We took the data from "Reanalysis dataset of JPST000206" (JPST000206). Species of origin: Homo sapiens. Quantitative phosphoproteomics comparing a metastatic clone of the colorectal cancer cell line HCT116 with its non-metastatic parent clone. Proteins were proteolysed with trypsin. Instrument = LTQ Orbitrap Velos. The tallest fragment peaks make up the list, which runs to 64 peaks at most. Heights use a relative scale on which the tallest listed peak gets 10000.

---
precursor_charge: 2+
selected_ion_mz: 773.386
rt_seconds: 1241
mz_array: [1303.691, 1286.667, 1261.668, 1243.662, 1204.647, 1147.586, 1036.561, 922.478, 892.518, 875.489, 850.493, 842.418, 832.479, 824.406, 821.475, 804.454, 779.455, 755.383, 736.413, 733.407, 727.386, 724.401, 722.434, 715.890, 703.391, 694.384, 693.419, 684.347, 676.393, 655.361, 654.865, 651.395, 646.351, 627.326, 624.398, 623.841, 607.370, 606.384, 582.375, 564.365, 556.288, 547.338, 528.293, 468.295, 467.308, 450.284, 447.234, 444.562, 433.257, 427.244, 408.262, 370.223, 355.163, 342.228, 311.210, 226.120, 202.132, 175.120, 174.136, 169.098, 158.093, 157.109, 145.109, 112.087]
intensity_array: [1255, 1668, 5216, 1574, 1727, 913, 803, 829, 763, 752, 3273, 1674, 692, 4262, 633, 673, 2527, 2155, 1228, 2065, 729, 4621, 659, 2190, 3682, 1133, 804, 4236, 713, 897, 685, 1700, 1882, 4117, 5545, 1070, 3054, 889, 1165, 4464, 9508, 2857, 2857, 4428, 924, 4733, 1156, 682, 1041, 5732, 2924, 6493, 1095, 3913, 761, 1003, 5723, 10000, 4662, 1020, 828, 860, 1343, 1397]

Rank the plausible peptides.
1. [iTRAQ4plex]-GPAGEAGAS[Phospho]PPVRR - secure, 99%

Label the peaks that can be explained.
112.09 imm. R-NH3 | 145.11 cleaved tag | 157.11 y1-H2O | 158.09 y1-NH3 | 169.10 internal PA | 174.14 a1 | 175.12 y1 | 202.13 b1 | 226.12 internal PAG | 342.23 a3 | 355.16 internal PAGE | 370.22 b3 | 427.24 b4 | 450.28 internal PPVR | 528.29 a5 | 556.29 b5 | 607.37 y5-NH3 | 623.84 y13-H3PO4++ | 624.40 y5 | 627.33 b6 | 684.35 b7 | 693.42 y6-H3PO4 | 724.40 precursor-H3PO4++ | 727.39 a8 | 755.38 b8 | 821.48 y8-H3PO4 | 824.41 b9-H3PO4 | 892.52 y9-H3PO4